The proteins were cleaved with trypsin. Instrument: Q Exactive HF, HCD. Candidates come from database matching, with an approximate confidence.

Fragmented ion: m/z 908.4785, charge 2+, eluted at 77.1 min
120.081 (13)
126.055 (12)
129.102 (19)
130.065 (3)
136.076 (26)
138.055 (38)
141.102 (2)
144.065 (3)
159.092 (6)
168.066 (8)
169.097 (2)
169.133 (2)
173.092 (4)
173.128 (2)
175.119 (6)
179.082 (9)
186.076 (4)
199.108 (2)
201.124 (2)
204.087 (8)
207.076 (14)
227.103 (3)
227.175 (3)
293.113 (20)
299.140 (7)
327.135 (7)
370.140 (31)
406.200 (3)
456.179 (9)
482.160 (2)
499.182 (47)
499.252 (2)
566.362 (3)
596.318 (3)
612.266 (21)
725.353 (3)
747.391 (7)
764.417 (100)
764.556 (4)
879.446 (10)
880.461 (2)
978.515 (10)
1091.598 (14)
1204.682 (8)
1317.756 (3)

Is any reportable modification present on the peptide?
Yes. To report: carbamylation on the N-terminus.

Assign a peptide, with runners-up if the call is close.
#1 (+43.01)-YYEIILVDPAHNAVR, 0.90

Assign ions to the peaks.
| m/z | ion |
|---|---|
| 764.417 | y7 |
| 499.182 | b3 |
| 370.140 | b2 |
| 136.076 | Y immonium |
| 612.266 | b4 |
| 293.113 | internal-YE |
| 207.076 | b1 |
| 1091.598 | y10 |
| 978.515 | y9 |
| 879.446 | y8 |
| 179.082 | a1 |
| 1204.682 | y11 |
| 747.391 | y7-NH3 |
| 175.119 | y1 |
| 406.200 | internal-YEI |
| 725.353 | b5 |
| 1317.756 | y12 |
| 227.175 | internal-II |
| 141.102 | internal-PA-CO |
| 169.097 | internal-PA |

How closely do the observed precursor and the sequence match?
Error in ppm: +6.0 (calculated m/z 908.4730).

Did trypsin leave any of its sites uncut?
None present.